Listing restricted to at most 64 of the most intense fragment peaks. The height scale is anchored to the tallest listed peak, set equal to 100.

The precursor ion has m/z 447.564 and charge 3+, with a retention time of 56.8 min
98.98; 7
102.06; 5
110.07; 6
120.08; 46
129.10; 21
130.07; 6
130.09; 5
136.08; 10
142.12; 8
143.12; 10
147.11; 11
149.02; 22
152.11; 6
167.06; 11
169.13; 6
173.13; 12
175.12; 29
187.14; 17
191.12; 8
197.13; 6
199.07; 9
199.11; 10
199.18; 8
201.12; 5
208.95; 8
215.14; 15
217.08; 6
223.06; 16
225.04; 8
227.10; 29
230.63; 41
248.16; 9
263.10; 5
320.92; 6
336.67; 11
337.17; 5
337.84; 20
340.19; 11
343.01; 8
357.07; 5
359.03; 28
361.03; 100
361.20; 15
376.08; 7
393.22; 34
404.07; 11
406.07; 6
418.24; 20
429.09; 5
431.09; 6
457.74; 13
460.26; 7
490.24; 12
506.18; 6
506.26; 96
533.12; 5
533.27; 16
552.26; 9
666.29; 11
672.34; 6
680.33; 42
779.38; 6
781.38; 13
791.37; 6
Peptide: ESIPELPDERR (confidence 99%)
PTMs: none | Chemical formula: C56H93N17O21 | Monoisotopic mass: 1339.6732 Da | Explained intensity: 31% | Backbone bonds with an ion: 7 of 10 | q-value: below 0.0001 | Protein match: Aspartyl/glutamyl-tRNA(Asn/Gln) amidotransferase subunit B (gatB, A0ABM5LTF7) | Taxon: Bacillus atrophaeus | Observed mass: 1339.670 Da | Order taken from the database: E1-S2, P7-D8, E9-R10
Identified fragments: 175.12 -> y1+, 460.26 -> y3+, 230.63 -> y3++, 672.34 -> y5+, 336.67 -> y5++, 393.22 -> y6++, 457.74 -> y7++, 506.26 -> y8++, 337.84 -> y8+++, 217.08 -> b2+, 199.07 -> b2-H2O+, 102.06 -> a1+, 340.19 -> IPE internal, 552.26 -> PELPD internal

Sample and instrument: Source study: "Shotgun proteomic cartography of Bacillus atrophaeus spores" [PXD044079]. Source species: Bacillus atrophaeus ATCC 9372. Sample details: strain: ATCC 9372; material: spores; extract: SDS-PAGE single band, trypsin digest. The peptides result from digestion with trypsin. Data were collected on Q Exactive HF.